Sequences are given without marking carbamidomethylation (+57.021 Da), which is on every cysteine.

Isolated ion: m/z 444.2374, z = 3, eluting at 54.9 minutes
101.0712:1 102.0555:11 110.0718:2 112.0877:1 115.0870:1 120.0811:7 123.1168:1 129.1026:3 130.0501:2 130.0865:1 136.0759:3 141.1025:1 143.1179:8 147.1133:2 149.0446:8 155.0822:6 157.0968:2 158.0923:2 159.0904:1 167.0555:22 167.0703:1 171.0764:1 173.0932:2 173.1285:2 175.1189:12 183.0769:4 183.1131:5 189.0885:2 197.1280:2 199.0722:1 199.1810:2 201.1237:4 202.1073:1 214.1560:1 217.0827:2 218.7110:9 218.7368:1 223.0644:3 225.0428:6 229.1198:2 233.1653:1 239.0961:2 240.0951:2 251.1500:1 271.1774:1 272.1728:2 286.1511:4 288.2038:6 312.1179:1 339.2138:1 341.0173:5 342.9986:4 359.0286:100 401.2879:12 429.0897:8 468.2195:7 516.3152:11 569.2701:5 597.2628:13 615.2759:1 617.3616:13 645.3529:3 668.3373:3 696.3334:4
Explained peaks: y1 = 175.1189; y2 = 288.2038; y3 = 401.2879; y4 = 516.3152; y5 = 617.3616; b5 = 615.2759; y1-17 = 158.0923; y2-17 = 271.1774; b2-18 = 183.0769; b3-18 = 312.1179; b4-18 = 468.2195; b5-18 = 597.2628; b6-18 = 696.3334; a1 = 102.0555; a2 = 173.0932; imm. R-17 = 112.0877
Match: EAEREVTDLLR 99%
PTMs: none; Chemical formula: C55H95N17O21; Calculated mass: 1329.6888 Da; Backbone bonds with an ion: 6 of 10; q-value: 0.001; Organism: Mus musculus

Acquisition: The sample was taken from Mus musculus. Recorded for this sample: material: back skin; extract: enzymatic decellularization (phospholipase A2). Digested with trypsin. The experiment used Q Exactive HF as its mass spectrometer.